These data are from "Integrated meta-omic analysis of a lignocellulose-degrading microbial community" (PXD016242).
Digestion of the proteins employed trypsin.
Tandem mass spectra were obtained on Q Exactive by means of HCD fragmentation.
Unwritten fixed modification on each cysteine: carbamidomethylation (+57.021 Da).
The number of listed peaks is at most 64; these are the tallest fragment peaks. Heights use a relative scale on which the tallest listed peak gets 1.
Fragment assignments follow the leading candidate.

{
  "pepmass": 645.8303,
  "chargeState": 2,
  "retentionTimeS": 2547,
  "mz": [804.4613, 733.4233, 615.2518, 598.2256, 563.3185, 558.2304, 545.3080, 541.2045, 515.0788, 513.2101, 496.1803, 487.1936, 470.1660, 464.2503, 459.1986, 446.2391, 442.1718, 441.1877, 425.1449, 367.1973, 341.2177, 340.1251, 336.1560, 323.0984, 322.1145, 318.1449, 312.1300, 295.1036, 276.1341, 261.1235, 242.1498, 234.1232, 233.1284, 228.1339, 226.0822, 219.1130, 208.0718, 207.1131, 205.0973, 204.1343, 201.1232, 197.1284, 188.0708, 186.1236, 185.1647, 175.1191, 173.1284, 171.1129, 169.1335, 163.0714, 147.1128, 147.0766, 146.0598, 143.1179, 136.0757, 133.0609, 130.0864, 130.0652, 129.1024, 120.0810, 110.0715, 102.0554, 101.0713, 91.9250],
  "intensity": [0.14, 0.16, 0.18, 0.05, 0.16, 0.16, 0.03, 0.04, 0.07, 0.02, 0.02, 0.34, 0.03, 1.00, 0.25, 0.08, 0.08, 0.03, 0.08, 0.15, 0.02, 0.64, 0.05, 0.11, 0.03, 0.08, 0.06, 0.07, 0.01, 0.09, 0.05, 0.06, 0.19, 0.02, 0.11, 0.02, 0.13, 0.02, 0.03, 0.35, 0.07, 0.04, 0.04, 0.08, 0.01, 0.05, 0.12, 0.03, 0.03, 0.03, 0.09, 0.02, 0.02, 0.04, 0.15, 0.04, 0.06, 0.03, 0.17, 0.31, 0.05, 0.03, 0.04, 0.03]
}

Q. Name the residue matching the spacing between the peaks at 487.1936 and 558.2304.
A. A gap of 71.0368 fits alanine (A), residue mass 71.0371.

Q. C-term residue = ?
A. K (lysine).

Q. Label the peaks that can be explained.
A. 147.1128 y1, 204.1343 y2, 367.1973 y3, 464.2503 y4, 563.3185 y5, 733.4233 y7, 804.4613 y8, 226.0822 b2, 340.1251 b3, 487.1936 b4, 558.2304 b5, 615.2518 b6, 129.1024 y1-H2O, 130.0864 y1-NH3, 186.1236 y2-H2O, 446.2391 y4-H2O, 208.0718 b2-H2O, 322.1145 b3-H2O, 323.0984 b3-NH3, 470.1660 b4-NH3, 541.2045 b5-NH3, 598.2256 b6-NH3, 312.1300 a3, 459.1986 a4, 143.1179 int GL-CO, 169.1335 int VP-CO, 171.1129 int GL, 197.1284 int VP, 219.1130 int FA, 233.1284 int PY-CO, 242.1498 int AGL, 261.1235 int PY, 276.1341 int FAG, 318.1449 int PYG, 341.2177 int AGLV, 101.0713 imm. Q, 120.0810 imm. F, 136.0757 imm. Y

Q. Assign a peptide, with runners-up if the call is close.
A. {"[Gln->pyro-Glu]-QNNFAGLVPYGK": "near certain"}

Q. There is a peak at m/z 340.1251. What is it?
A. The signal at m/z 340.1251 corresponds to b3, namely the first 3 residues (QNN), charge 1+.

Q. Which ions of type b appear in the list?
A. b2, b3, b4, b5 and b6.